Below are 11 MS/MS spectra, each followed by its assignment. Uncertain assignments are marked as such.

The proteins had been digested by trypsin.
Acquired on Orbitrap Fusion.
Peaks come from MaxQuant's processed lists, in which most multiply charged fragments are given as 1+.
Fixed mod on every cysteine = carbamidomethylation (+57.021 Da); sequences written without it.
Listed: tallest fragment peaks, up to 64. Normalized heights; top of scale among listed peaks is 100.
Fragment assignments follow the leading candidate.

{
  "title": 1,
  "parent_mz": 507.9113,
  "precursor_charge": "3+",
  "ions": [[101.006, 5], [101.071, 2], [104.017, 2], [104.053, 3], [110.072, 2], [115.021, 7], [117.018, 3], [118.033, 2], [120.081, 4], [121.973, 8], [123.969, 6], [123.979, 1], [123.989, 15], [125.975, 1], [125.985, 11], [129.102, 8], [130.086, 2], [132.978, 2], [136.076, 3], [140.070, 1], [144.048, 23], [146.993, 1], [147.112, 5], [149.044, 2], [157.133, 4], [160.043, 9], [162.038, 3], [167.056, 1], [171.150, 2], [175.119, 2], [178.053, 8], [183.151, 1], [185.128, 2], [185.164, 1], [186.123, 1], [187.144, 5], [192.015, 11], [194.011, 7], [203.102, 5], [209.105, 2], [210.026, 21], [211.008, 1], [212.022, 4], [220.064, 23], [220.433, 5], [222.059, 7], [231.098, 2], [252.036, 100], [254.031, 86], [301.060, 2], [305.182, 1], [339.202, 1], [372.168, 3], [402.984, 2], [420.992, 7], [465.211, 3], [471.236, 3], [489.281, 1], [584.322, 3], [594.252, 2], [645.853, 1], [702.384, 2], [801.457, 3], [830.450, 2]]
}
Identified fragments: 147.112 = y1 | 305.182 = y3 | 465.211 = y4 | 594.252 = y5 | 209.105 = b2 | 372.168 = b3 | 471.236 = b4 | 584.322 = b5 | 129.102 = y1-H2O | 130.086 = y1-NH3 | 104.053 = Imm-M | 110.072 = Imm-H | 136.076 = Imm-Y
Call: AHYVLMNVECSAK (0.90)

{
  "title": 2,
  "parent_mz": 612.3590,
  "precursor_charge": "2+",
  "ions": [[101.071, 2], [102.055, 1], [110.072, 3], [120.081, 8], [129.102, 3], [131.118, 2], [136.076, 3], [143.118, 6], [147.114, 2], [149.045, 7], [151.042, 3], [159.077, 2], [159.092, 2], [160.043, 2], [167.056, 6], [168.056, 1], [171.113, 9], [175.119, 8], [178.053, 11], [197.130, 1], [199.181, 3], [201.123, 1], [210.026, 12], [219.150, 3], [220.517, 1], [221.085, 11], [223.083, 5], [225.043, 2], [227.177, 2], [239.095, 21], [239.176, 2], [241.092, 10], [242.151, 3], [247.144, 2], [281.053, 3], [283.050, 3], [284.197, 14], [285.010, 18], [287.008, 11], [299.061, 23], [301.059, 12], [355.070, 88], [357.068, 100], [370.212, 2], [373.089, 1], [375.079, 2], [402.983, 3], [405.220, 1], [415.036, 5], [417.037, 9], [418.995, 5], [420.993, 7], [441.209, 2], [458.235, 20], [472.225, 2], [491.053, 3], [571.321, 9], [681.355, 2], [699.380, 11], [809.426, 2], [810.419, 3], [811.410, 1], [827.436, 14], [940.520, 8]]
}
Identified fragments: 175.119 = y1 | 458.235 = y4 | 571.321 = y5 | 699.380 = y6 | 827.436 = y7 | 940.520 = y8 | 171.113 = b2 | 284.197 = b3 | 441.209 = y4-NH3 | 809.426 = y7-H2O | 810.419 = y7-NH3 | 405.220 = y7-H2O 2+ | 143.118 = a2 | 370.212 = internal LQQ | 101.071 = Imm-Q
Call: GLLLQQLPADR (0.99)

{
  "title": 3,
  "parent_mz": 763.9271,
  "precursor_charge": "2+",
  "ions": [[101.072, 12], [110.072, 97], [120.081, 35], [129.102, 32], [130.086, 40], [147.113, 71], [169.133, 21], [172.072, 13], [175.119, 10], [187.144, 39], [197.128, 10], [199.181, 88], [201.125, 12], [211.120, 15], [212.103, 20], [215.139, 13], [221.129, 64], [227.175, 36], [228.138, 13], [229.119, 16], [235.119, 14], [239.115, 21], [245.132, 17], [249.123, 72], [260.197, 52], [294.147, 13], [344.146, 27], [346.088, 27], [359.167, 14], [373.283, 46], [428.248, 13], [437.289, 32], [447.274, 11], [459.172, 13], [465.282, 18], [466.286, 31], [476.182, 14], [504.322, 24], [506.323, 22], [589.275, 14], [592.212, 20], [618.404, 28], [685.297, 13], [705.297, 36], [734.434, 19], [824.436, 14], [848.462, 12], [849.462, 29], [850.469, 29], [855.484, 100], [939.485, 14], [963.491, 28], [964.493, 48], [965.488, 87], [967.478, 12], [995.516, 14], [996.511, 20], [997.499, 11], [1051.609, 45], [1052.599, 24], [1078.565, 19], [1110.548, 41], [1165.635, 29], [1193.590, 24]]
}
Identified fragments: 175.119 = y1 | 855.484 = y7 | 428.248 = y7 2+ | 1051.609 = y9 | 1165.635 = y10 | 249.123 = b2 | 221.129 = a2 | 447.274 = internal VPHL | 110.072 = Imm-H | 120.081 = Imm-F
Call: TFINPVPHLSFVR (0.90)

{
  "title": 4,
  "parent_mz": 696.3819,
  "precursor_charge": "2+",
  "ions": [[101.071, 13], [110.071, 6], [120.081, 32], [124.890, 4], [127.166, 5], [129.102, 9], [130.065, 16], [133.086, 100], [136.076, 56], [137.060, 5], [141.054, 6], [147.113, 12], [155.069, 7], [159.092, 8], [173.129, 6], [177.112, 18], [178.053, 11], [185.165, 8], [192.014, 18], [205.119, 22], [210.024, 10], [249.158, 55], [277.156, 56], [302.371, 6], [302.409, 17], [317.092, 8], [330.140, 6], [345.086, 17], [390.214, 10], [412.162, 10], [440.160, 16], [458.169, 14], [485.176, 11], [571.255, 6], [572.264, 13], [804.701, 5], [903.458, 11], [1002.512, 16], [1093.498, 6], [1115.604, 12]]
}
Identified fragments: 147.113 = y1 | 390.214 = y3 | 903.458 = y8 | 1115.604 = y10 | 277.156 = b2 | 129.102 = y1-H2O | 249.158 = a2 | 136.076 = Imm-Y | 159.092 = Imm-W
Call: IYLVGDIIDGWK (0.90)

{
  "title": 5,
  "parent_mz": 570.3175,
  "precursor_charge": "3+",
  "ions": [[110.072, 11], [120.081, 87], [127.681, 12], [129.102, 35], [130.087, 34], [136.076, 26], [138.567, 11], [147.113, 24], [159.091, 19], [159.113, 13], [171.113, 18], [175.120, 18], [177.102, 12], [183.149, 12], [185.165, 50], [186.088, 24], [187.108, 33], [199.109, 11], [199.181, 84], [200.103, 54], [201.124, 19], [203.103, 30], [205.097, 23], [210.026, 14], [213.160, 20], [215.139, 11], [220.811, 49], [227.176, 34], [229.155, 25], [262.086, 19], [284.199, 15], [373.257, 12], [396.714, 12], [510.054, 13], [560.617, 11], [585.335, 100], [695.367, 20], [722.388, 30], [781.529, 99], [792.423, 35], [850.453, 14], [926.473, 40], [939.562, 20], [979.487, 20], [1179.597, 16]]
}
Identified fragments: 175.120 = y1 | 373.257 = y3 | 585.335 = y5 | 722.388 = y6 | 850.453 = y7 | 979.487 = y8 | 1179.597 = y10 | 227.176 = b2 | 284.199 = b3 | 199.181 = a2 | 110.072 = Imm-H | 120.081 = Imm-F
Call: ILGFVSLEQHPDVVR (0.99)

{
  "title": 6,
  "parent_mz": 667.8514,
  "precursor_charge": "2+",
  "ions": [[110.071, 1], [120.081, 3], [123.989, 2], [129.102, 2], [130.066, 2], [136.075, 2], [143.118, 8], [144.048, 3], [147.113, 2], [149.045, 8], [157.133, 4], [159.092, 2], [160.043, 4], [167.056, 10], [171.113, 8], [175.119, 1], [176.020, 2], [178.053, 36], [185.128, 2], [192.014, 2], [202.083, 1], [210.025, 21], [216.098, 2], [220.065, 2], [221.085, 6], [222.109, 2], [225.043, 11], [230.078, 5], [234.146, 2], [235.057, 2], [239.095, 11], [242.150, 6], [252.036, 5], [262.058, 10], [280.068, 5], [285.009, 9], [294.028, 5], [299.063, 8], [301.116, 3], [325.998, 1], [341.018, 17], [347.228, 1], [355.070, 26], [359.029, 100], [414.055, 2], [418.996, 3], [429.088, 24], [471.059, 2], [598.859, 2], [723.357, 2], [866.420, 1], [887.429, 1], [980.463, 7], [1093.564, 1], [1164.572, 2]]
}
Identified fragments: 147.113 = y1 | 234.146 = y2 | 347.228 = y3 | 866.420 = y7 | 980.463 = y8 | 1093.564 = y9 | 1164.572 = y10 | 171.113 = b2 | 242.150 = b3 | 129.102 = y1-H2O | 143.118 = a2 | 120.081 = Imm-F
Call: AVAINENFEISK (0.90)

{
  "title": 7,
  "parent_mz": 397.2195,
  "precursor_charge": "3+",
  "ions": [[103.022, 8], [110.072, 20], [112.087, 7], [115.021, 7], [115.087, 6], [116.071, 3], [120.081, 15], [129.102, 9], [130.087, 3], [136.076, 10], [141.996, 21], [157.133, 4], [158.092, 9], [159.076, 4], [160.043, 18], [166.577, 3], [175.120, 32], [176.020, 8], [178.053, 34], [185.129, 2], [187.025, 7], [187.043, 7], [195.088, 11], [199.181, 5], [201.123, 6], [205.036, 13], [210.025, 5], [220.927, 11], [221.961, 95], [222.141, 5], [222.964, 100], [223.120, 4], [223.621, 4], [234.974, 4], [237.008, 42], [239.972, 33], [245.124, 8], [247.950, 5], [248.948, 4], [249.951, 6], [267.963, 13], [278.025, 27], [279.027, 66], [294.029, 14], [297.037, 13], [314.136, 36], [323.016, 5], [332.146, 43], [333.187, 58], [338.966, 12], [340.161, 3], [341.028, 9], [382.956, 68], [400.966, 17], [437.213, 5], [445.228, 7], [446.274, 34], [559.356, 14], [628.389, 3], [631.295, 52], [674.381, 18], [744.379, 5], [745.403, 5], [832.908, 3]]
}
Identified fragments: 175.120 = y1 | 333.187 = y3 | 446.274 = y4 | 559.356 = y5 | 674.381 = y6 | 195.088 = b2 | 332.146 = b3 | 166.577 = b3 2+ | 445.228 = b4 | 223.120 = b4 2+ | 631.295 = b6 | 744.379 = b7 | 158.092 = y1-NH3 | 245.124 = y2-NH3 | 314.136 = b3-H2O | 437.213 = internal HLAD | 110.072 = Imm-H | 112.087 = Imm-R-NH3
Call: HGHLADLIASR (0.99)

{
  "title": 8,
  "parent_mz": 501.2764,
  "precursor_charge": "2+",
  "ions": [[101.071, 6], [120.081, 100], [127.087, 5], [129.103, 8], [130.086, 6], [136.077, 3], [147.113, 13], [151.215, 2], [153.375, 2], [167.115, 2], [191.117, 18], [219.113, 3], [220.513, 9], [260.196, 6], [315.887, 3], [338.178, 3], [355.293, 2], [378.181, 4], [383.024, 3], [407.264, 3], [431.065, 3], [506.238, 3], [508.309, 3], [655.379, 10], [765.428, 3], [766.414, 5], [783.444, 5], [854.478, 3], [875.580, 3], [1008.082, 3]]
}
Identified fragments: 147.113 = y1 | 260.196 = y2 | 407.264 = y3 | 508.309 = y4 | 655.379 = y5 | 783.444 = y6 | 854.478 = y7 | 219.113 = b2 | 129.103 = y1-H2O | 130.086 = y1-NH3 | 765.428 = y6-H2O | 766.414 = y6-NH3 | 191.117 = a2 | 101.071 = Imm-Q | 120.081 = Imm-F
Call: FAQFTFIK (0.99)

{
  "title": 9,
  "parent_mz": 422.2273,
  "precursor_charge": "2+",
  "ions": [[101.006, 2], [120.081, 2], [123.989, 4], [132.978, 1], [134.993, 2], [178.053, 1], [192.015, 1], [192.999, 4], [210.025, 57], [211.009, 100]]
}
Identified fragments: 120.081 = Imm-F
Call: FEALAHR (0.60)

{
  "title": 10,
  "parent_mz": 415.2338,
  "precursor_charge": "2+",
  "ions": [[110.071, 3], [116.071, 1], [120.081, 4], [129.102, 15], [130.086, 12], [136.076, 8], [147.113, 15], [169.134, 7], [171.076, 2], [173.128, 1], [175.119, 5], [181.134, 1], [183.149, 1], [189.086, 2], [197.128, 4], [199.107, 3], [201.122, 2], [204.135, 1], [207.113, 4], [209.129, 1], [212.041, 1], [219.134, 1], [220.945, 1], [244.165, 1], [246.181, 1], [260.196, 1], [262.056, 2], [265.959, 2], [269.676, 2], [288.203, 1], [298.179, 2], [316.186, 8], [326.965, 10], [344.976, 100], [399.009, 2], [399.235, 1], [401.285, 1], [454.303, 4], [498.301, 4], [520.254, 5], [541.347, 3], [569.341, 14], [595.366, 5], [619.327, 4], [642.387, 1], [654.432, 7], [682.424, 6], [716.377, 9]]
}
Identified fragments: 147.113 = y1 | 204.135 = y2 | 520.254 = y5 | 619.327 = y6 | 716.377 = y7 | 129.102 = y1-H2O | 130.086 = y1-NH3 | 183.149 = a2
Call: IPVGQMGK (0.98)

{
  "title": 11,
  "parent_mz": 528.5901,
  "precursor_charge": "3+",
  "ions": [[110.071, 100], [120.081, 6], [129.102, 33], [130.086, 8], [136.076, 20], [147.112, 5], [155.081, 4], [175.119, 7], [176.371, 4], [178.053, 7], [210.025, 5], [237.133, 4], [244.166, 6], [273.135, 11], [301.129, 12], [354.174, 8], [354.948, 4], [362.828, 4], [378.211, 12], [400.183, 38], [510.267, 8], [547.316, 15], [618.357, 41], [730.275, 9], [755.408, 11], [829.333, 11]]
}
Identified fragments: 175.119 = y1 | 547.316 = y5 | 618.357 = y6 | 755.408 = y7 | 378.211 = y7 2+ | 301.129 = b2 | 730.275 = b6 | 829.333 = b7 | 273.135 = a2 | 237.133 = internal VH | 110.071 = Imm-H | 136.076 = Imm-Y
Call: HYQDADVHAATLSR (0.90)